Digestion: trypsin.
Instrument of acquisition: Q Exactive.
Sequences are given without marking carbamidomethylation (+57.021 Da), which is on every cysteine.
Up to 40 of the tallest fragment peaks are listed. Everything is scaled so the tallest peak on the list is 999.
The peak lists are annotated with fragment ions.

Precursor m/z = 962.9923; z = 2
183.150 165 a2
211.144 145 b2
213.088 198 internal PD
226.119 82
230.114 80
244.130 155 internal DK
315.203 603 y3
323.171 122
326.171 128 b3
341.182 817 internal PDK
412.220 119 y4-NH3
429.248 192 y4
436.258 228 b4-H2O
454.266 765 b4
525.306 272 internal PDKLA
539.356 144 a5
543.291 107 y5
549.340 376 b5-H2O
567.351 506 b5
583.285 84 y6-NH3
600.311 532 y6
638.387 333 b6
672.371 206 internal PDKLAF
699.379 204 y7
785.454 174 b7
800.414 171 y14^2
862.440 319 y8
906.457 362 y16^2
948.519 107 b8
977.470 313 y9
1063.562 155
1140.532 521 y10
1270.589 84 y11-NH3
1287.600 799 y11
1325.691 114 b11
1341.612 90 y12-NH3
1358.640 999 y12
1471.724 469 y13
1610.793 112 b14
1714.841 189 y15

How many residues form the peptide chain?
17 residues in total.

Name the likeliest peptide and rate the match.
IPDKLAFYDYVGNNPAK (99%)

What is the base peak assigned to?
The peak at m/z 1358.640 comes from y12, that is, the last 12 residues (AFYDYVGNNPAK), charge 1+.